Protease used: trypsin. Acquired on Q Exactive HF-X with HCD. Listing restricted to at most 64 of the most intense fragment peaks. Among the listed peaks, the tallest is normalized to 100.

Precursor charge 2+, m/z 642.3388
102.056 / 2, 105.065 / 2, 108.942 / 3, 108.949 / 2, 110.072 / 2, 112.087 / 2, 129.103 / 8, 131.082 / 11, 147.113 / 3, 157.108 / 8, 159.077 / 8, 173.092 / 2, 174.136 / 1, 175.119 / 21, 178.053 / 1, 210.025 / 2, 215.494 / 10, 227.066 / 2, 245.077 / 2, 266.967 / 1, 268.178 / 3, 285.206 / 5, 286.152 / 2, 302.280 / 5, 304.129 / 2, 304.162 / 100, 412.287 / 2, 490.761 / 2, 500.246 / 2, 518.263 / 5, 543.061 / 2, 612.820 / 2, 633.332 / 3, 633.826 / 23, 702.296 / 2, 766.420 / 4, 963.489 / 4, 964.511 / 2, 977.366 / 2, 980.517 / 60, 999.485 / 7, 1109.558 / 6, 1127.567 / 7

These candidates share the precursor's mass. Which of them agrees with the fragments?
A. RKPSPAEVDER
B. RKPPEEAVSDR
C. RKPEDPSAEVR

Option A. Number of matched b and y ions: 11 for A, 6 for B and 6 for C.

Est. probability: 95%
Fragment annotation:
y2: 304.162
b9: 980.517
prec-NH3²⁺: 633.826
y1: 175.119
y1-H2O: 157.108
y9: 999.485
y10: 1127.567
b10: 1109.558
b2: 285.206
y4: 518.263
b9-NH3: 963.489
b7: 766.420
b2-NH3: 268.178
prec-H2O²⁺: 633.332
immonium E: 102.056
y2-H2O: 286.152
immonium R-NH3: 112.087
y9²⁺: 500.246
int(DE): 245.077
b9²⁺: 490.761
int(DE-H2O): 227.066